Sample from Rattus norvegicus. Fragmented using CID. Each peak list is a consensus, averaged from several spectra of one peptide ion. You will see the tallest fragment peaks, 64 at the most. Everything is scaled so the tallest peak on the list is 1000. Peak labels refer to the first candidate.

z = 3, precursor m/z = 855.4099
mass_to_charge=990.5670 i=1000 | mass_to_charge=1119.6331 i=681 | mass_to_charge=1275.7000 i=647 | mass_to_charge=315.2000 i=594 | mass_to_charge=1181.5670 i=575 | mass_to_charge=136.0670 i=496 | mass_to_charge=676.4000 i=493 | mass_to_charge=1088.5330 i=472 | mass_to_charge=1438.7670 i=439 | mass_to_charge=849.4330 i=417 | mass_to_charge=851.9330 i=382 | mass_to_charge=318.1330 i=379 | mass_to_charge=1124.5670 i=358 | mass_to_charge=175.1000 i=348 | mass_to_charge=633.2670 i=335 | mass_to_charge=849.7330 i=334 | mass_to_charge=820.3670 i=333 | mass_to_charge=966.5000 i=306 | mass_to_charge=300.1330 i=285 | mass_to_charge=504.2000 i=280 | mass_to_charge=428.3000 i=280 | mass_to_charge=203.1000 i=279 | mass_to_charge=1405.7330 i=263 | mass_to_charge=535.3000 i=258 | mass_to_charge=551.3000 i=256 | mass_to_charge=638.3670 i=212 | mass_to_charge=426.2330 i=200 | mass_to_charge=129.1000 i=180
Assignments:
315.2000,y3 +PAK
428.3000,y4 +L
990.5670,y9
1119.6331,y10 +E
1275.7000,y12 +GV
638.3670,y12^2+
1438.7670,y13 +Y
851.9330,y15^2+ +TY
966.5000,y17^2+ +TQ
1088.5330,y19^2+ +DE
1181.5670,y21^2+ +DA
203.1000,b2 +TT
318.1330,b3 +D
504.2000,b5 +AD
129.1000,y1-H2O
676.4000,y6-NH3
551.3000,y10-H2O^2+
849.4330,parent-H2O^3+
849.7330,parent-NH3^3+
426.2330,internal PSLQ
Peptide call: TTDADETQTYYGVEPSLQHLPAK (near certain)
Mods: none
Formula: C112H170N28O41
Intensity explained: 76%
Organism: Rattus norvegicus